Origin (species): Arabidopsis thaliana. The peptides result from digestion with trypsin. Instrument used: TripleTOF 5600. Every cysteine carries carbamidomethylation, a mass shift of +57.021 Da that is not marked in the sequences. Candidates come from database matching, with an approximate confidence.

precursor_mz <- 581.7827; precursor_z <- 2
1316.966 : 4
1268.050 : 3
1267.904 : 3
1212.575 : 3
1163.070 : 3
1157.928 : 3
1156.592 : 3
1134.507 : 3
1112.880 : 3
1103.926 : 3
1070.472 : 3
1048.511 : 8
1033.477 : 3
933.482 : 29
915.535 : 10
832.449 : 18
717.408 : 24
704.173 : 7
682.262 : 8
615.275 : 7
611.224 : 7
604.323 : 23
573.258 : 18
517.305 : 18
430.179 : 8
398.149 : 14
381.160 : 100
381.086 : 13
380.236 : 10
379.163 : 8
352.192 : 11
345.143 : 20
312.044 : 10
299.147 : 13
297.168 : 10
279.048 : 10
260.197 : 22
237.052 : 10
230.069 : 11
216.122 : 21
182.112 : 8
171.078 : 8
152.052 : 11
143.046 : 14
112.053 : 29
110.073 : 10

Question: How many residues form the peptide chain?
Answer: 11 residues.

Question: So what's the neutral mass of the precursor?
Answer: 1161.551 Da; that is (m/z − 1.00728) times 2.

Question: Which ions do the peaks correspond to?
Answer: 260.197 is y2 | 517.305 is y5 | 604.323 is y6 | 717.408 is y7 | 832.449 is y8 | 933.482 is y9 | 1048.511 is y10 | 573.258 is p-NH3^2

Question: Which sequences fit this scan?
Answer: NDTDLSAADLK, secure, 99%

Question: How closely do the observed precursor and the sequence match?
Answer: The mass error is -0.4 ppm, as the calculated m/z is 581.7829.